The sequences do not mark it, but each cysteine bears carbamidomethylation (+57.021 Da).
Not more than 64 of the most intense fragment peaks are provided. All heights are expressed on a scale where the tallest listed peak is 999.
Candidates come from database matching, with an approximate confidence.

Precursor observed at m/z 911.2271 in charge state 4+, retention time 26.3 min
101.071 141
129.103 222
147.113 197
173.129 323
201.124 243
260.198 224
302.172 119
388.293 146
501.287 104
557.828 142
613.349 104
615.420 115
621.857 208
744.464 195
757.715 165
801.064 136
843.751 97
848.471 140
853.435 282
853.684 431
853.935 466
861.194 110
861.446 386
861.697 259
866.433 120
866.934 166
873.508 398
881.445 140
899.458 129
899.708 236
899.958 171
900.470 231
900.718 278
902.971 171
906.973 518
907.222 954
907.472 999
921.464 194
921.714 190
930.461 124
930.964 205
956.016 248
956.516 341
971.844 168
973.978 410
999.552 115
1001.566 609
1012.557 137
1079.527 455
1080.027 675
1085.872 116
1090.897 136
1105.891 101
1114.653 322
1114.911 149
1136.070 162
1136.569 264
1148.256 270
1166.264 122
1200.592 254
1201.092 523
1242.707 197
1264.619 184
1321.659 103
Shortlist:
#1 SLTAEIDRLKNCGCLGASPNLEQLQEENLKLK (confidence 99%)
Modifications: only the fixed ones
Theoretical neutral mass: 3640.8553 Da
Neutral mass: 3640.879 Da
Order not shown by the fragments: S1-L2, A4-L9, K10-N11, C12-C14, G16-A17, P19-N20, N28-L29
Labelled peaks:
101.071 141 imm. Q
129.103 222 y_1-H2O
147.113 197 y_1
173.129 323 a_2
201.124 243 b_2
260.198 224 y_2
302.172 119 b_3
388.293 146 y_3
501.287 104 y_8++
557.828 142 y_9++
613.349 104 y_10-NH3++
615.420 115 y_5
621.857 208 y_10++
744.464 195 y_6
757.715 165 b_21+++
801.064 136 y_21+++
843.751 97 none
848.471 140 y_14++
853.435 282 none
853.684 431 none
853.935 466 none
861.194 110 y_30++++
861.446 386 y_30++++ isotope
861.697 259 y_30++++ 2nd isotope
866.433 120 b_15++
866.934 166 b_15++ isotope
873.508 398 y_7
881.445 140 none
899.458 129 none
899.708 236 none
899.958 171 none
900.470 231 none
900.718 278 none
902.971 171 none
906.973 518 prec-NH3++++
907.222 954 prec-NH3++++ isotope
907.472 999 prec-NH3++++ 2nd isotope
921.464 194 b_17-H2O++
921.714 190 none
930.461 124 b_17++
930.964 205 b_17++ isotope
956.016 248 y_17++
956.516 341 y_17++ isotope
971.844 168 none
973.978 410 b_18++
999.552 115 b_9
1001.566 609 y_8
1012.557 137 y_18++
1079.527 455 b_20++
1080.027 675 b_20++ isotope
1085.872 116 none
1090.897 136 none
1105.891 101 none
1114.653 322 y_9
1114.911 149 none
1136.070 162 b_21++
1136.569 264 b_21++ isotope
1148.256 270 none
1166.264 122 none
1200.592 254 b_22++
1201.092 523 y_21++
1242.707 197 y_10
1264.619 184 b_23++
1321.659 103 none

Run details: Derived from Homo sapiens. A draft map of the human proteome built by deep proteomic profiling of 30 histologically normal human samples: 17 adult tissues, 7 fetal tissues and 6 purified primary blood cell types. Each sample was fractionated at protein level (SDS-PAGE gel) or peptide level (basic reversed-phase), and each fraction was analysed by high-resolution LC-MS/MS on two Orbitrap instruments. Recorded for this sample: clinical group: histologically normal; time: fetal; material: ovary; extract: basic reversed-phase peptide fractionation; method: basic reversed-phase fractionation, LTQ Orbitrap Velos; fraction: 18. Enzyme used for proteolysis: trypsin. Frag. method: HCD.